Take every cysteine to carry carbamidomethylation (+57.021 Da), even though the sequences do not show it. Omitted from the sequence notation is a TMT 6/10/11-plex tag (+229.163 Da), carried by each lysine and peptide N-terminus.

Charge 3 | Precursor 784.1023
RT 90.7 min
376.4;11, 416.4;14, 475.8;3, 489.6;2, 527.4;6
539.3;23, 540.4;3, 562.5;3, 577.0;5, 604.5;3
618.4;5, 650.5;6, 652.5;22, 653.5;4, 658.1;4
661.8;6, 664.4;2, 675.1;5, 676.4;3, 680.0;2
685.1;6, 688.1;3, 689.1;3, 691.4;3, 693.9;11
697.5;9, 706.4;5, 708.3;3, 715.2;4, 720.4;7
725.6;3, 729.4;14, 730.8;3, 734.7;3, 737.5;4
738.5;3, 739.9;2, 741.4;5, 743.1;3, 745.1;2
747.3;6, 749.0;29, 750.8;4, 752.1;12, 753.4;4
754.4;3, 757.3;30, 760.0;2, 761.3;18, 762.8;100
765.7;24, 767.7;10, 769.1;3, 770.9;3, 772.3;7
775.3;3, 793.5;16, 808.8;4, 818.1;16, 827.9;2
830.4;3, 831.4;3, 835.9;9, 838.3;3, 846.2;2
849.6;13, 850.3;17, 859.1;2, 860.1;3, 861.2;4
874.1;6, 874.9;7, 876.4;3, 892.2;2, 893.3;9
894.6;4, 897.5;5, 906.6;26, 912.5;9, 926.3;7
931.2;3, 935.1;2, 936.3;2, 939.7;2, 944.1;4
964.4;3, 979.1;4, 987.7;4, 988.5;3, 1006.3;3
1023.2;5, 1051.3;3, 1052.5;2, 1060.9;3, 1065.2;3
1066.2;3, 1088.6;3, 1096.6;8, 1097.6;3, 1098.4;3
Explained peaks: 376.4 y1 | 539.3 y2 | 652.5 y3 | 765.7 y4 | 893.3 y5 | 818.1 y12 2+ | 416.4 b3 2+ | 693.9 b8 2+ | 729.4 b9 2+ | 793.5 b10 2+ | 850.3 b11 2+ | 906.6 b12 2+ | 540.4 y2 M+1 | 653.5 y3 M+1
Peptide call: KEDFSSM[Oxidation]SAQLLYK, 99%
Modified residues: oxidation on M7
Elemental formula: C97[13C]12H175N20[15N]3O31S
Mass error: -0.3 ppm
Intensity explained: 29%
Cleavages seen: 8 of 13
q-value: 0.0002
Organism: Homo sapiens
Neutral mass: 2349.285 Da
Order taken from the database: K1-E2, F4-S8

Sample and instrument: Origin (species): Homo sapiens. Sample details: run type: fraction series; material: hiPSC-derived pancreatic endocrine cells and adult pancreatic islets (mixed in TMT pool); extract: basic pH reversed-phase peptide fraction. The proteins were cleaved with trypsin. Spectra from Orbitrap Fusion, fragmentation method CID. Expect fragment mass errors of up to 0.5 m/z.